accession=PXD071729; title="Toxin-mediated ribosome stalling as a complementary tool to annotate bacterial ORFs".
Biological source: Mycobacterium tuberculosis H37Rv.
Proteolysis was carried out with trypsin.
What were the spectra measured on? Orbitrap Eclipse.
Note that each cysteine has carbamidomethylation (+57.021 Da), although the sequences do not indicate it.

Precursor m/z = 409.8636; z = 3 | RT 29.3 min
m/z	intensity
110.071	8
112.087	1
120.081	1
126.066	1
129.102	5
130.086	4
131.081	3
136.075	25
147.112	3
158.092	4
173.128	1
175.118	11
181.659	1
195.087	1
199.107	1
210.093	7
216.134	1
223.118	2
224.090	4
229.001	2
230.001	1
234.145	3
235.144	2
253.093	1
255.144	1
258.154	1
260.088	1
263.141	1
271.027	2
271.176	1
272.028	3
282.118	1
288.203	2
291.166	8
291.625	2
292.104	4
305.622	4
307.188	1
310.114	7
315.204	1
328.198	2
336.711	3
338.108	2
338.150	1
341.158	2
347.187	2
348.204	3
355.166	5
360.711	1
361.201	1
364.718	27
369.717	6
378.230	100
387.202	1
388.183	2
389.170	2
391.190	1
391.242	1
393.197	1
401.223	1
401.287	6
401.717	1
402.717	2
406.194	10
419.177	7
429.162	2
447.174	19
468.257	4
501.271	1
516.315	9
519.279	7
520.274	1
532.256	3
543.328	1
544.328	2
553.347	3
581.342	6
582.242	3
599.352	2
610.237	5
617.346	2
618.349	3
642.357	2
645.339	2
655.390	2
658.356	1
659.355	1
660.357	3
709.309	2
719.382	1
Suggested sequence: HGDHYVLN[Deamidated]GSK (almost certain, 99%)
Calculated monoisotopic mass: 1226.5680 Da
Mass error: +0.8 ppm
Intensity explained: 34%
Bond coverage: 9 of 10
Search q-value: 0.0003
Precursor neutral mass: 1226.569 Da
Residues the ladder does not order: H1-G2
Peak labels: 110.071: imm(H), 129.102: y1-H2O, 130.086: y1-NH3, 136.075: imm(Y), 147.112: y1, 195.087: b2, 216.134: y2-H2O, 224.090: b4++, 234.145: y2, 260.088: internal-N[Deamidated]GS, 282.118: a3, 291.166: y3, 292.104: b3-H2O, 305.622: b5++, 310.114: b3, 388.183: y4-H2O, 389.170: y4-NH3, 406.194: y4, 419.177: a4, 429.162: b4-H2O, 447.174: b4, 501.271: y5-H2O, 519.279: y5, 582.242: a5, 610.237: b5, 618.349: y6, 709.309: b6